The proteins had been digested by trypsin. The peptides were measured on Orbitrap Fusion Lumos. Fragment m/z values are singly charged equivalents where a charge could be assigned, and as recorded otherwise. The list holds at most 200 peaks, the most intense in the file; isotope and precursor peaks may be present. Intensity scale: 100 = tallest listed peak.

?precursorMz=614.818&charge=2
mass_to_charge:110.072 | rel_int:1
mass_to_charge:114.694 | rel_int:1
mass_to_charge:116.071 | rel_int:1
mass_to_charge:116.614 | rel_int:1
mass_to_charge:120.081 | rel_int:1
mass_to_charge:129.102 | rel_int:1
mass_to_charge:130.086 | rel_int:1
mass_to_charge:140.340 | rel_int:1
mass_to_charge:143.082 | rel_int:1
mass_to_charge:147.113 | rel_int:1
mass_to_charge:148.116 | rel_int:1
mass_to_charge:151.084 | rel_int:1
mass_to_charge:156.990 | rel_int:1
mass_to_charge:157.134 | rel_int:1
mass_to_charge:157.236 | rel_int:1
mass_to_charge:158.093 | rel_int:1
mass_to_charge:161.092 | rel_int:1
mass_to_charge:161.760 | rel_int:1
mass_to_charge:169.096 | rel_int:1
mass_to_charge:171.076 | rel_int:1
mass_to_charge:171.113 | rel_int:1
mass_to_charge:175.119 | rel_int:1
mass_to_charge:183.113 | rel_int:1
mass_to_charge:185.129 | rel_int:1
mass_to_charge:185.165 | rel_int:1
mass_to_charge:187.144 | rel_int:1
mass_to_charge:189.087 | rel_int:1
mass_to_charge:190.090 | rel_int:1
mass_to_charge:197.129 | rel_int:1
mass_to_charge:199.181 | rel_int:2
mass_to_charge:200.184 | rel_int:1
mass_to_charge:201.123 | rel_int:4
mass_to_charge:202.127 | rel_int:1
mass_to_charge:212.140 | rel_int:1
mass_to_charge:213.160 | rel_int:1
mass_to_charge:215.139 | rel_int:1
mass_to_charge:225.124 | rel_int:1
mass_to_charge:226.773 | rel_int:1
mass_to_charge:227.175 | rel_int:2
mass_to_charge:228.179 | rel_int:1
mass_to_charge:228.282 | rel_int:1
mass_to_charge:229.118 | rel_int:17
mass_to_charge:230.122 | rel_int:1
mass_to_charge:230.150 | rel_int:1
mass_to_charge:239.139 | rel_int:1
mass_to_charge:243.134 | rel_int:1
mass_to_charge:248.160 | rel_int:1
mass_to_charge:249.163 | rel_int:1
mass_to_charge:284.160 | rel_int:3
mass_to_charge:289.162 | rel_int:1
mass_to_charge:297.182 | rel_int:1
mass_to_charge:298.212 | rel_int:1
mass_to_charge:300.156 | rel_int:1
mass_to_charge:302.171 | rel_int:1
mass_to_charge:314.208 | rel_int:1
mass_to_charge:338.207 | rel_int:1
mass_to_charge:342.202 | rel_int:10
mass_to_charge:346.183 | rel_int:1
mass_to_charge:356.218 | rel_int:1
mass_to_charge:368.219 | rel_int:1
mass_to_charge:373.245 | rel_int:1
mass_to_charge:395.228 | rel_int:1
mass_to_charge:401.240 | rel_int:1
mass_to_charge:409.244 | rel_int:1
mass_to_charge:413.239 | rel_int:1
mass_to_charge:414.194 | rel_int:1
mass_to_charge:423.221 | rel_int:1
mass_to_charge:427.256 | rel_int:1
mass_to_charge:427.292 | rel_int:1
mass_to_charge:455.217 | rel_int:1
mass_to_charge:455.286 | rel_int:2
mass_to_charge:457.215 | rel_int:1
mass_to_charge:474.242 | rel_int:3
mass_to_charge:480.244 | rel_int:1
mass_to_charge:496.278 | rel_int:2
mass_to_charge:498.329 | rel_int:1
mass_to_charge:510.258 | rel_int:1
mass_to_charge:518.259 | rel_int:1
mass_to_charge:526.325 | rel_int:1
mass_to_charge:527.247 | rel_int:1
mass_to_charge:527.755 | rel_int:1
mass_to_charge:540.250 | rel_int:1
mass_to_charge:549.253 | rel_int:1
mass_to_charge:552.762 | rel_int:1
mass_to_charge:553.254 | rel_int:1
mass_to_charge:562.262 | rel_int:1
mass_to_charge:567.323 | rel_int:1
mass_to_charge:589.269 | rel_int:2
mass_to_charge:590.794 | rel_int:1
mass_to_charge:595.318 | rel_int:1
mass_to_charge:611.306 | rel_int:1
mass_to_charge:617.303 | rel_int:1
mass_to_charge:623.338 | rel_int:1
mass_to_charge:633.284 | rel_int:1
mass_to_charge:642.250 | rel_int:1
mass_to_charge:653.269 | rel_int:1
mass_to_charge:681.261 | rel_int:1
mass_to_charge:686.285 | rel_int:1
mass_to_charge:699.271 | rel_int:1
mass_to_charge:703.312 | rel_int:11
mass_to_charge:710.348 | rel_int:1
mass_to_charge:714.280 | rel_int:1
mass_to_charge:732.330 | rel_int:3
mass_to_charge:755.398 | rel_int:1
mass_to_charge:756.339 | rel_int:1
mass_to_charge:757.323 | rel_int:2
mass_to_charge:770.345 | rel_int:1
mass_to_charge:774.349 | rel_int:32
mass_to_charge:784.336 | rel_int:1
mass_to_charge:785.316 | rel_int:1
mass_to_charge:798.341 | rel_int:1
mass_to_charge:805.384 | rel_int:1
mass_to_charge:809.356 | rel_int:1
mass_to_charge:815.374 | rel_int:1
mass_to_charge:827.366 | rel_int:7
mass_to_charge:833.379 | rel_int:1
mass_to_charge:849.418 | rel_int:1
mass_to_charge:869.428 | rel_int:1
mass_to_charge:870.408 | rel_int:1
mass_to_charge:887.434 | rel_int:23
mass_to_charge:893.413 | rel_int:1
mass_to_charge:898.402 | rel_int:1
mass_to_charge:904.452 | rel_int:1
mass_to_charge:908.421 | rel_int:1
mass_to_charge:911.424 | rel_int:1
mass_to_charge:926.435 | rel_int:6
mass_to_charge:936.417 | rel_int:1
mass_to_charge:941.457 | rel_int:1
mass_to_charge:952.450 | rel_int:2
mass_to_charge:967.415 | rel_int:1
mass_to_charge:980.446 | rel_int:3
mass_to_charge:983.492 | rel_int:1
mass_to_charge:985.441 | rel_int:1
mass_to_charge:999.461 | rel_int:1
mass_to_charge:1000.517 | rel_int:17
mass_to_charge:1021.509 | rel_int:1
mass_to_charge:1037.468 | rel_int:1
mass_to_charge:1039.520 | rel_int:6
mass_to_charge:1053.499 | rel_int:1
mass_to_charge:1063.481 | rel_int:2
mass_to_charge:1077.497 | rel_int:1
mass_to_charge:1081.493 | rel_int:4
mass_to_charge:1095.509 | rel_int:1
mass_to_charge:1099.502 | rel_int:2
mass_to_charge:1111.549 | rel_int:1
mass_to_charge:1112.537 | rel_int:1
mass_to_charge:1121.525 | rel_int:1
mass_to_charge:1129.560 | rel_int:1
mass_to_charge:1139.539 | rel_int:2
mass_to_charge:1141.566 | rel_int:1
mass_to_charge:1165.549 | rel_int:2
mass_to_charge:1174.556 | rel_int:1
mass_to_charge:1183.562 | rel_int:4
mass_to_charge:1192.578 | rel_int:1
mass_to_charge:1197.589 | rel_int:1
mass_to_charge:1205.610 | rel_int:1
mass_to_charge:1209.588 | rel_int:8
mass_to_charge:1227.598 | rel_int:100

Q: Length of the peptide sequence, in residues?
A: Residues: 11.

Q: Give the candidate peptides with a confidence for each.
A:
  VEIIANDQGNR - near certain, 99%

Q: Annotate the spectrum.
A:
175.119	y1
289.162	y2
346.183	y3
474.242	y4
589.269	y5
703.312	y6
774.349	y7
887.434	y8
1000.517	y9
1129.560	y10
229.118	b2
342.202	b3
455.286	b4
526.325	b5
755.398	b7
158.093	y1-NH3
457.215	y4-NH3
686.285	y6-NH3
756.339	y7-H2O
757.323	y7-NH3
869.428	y8-H2O
870.408	y8-NH3
983.492	y9-NH3
1111.549	y10-H2O
1112.537	y10-NH3
623.338	b6-NH3
201.123	a2
314.208	a3
427.292	a4
498.329	a5
157.134	internal IA-CO
185.129	internal IA
199.181	internal II-CO
215.139	internal EI-CO
225.124	internal EI-H2O
227.175	internal II
243.134	internal EI
298.212	internal IIA
338.207	internal EII-H2O
356.218	internal EII
427.256	internal EIIA
200.184	internal II-CO iso1
202.127	a2 iso1
228.179	internal II iso1
230.122	b2 iso1

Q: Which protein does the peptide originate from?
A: Heat shock 70 kDa protein 1-like (Hspa1l, P16627), residues 28 to 38 (other genes whose proteins hold it: 9).

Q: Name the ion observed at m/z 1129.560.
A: For m/z 1129.560, the assignment is y10: the last 10 residues (EIIANDQGNR), charge 1+.